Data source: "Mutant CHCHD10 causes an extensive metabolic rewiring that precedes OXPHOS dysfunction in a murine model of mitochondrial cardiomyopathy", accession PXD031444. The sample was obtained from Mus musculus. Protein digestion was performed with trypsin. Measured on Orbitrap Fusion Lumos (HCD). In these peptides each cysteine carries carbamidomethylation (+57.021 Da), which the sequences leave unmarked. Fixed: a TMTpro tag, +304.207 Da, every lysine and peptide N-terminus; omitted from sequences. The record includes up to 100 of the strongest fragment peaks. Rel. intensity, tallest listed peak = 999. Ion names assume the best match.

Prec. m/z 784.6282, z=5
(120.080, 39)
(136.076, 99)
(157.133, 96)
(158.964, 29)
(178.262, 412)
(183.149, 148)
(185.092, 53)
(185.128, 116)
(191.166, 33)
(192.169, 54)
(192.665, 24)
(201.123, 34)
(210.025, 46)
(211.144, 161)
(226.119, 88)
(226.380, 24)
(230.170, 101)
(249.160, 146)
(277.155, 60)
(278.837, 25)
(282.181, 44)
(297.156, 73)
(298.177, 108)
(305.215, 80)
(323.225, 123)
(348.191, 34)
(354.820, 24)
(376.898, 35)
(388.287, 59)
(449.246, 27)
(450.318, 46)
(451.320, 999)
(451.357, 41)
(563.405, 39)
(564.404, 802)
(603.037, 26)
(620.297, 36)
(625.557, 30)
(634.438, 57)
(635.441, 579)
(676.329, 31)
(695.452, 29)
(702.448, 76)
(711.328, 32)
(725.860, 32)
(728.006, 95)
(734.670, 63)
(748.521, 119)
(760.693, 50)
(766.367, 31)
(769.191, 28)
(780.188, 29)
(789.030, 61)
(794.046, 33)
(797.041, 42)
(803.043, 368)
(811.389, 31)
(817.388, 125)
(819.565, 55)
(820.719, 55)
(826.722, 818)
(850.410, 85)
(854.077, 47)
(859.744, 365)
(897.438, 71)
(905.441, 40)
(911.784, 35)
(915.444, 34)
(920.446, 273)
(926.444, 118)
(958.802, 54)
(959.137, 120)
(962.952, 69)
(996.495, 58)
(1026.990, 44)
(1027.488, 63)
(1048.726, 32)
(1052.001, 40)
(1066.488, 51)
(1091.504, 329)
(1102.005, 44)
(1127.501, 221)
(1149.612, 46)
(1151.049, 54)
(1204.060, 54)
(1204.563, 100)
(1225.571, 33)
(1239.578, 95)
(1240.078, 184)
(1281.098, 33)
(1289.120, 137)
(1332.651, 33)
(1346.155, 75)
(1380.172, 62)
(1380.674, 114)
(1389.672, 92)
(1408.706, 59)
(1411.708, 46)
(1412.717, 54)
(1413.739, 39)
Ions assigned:
451.320 → y1+ +K
564.404 → y2+ +L
635.441 → y3+ +A
748.521 → y4+ +I
819.565 → y5+ +A
905.441 → b13++
962.952 → b14++ +D
1026.990 → b15++ +Q
1091.504 → b16++ +E
728.006 → b16+++
1204.060 → b18++ +PQ
803.043 → b18+++
1239.578 → b19++ +A
826.722 → b19+++
1289.120 → b20++ +V
859.744 → b20+++
897.438 → b21+++ +L
926.444 → b22+++ +S
958.802 → b23+++ +P
996.495 → b24+++ +L
1380.172 → b22-H2O++
157.133 → int IA-CO
183.149 → int PL-CO
185.092 → int PS
185.128 → int IA
201.123 → int LS
211.144 → int PL
226.119 → int PQ
297.156 → int PQA
298.177 → int LSP
136.076 → Imm-Y
305.215 → tag ion
959.137 → b23+++ M+1
1027.488 → b15++ M+1
1204.563 → b18++ M+1
1240.078 → b19++ M+1
1380.674 → b22-H2O++ M+1
Suggested sequence: LYAESYERDPSGHDQEPQAVLSPLIAIALK - 99%
Modified residues: only the fixed ones | Error: +0.6 ppm | Backbone bonds with an ion: 16 of 29 | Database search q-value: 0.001 | From protein: Phosphoglucomutase-like protein 5 (Pgm5, Q8BZF8) | Neutral mass: 3918.105 Da